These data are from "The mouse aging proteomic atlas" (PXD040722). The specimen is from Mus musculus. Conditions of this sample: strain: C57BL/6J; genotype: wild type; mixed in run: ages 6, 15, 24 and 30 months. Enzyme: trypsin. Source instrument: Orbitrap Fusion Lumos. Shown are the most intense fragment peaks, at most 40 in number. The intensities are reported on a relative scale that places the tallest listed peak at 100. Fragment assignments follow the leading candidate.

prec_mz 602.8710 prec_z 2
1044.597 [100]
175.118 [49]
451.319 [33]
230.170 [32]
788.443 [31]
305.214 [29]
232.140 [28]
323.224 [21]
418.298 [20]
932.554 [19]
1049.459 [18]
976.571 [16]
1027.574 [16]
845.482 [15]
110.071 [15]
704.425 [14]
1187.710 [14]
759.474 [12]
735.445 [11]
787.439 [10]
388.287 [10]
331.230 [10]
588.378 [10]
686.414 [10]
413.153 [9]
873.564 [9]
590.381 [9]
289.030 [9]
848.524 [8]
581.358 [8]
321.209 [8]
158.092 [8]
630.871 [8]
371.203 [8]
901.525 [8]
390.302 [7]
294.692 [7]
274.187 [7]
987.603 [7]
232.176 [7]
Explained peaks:
158.09  y1-NH3
175.12  y1
274.19  y2
305.21  intact tag
371.20  y3-NH3
390.30  a1
418.30  b1
686.41  b4-H2O
704.43  b4
787.44  y7
Candidate: [+304.2071]-LGQTLNVR
Reliability: 98%
Not ruled out: none
Modified residues: a TMTpro tag on the N-terminus; Precursor error: +1.2 ppm; Bond coverage: 4 of 7; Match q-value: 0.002; Species: Mus musculus; Observed mass: 1203.727 Da